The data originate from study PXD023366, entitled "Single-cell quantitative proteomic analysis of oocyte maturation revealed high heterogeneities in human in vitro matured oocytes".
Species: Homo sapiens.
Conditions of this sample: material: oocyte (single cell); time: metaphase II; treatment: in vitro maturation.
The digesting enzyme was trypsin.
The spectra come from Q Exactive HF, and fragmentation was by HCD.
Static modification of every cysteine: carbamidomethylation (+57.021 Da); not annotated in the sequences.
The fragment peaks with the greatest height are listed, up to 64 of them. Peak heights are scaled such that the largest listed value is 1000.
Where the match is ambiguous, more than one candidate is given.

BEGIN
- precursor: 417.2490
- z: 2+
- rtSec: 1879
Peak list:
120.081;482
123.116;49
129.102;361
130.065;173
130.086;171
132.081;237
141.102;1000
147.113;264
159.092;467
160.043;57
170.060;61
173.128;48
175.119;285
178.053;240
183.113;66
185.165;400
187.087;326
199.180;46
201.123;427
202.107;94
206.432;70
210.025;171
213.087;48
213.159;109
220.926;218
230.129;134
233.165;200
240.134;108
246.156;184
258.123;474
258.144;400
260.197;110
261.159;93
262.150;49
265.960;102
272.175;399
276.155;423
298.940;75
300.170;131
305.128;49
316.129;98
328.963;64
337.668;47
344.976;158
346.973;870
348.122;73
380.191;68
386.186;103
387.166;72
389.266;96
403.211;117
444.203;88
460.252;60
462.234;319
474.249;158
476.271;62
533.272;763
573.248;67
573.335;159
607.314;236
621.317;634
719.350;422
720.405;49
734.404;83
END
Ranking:
- LFIVDAR (0.75)
Observed mass: 832.483 Da
Assignments: 120.081 immonium F; 175.119 y(1); 233.165 a(2); 246.156 y(2); 261.159 b(2); 460.252 y(4); 573.335 y(5); 720.405 y(6)